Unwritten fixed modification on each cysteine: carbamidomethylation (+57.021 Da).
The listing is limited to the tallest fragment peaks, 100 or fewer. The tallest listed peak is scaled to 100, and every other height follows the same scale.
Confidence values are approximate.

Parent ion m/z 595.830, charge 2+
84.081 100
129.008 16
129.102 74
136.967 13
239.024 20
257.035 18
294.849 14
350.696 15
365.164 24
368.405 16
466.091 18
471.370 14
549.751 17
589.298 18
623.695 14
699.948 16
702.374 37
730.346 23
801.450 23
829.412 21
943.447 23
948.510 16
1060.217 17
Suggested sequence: KNFVLDQQAK - 90%
Molecular formula: C53H87N15O16
Share of listed intensity explained: 47%
Order not shown by the fragments: K1-N2, D6-K10
Ion assignments:
84.081 imm(K-NH3)
129.102 y1-H2O
589.298 y5
702.374 y6
801.450 y7
948.510 y8

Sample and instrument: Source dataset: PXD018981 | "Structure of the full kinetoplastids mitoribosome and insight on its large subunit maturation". Species listed for the study: Leishmania tarentolae and Trypanosoma cruzi cruzi. For digestion, trypsin was used. Recorded on Q Exactive.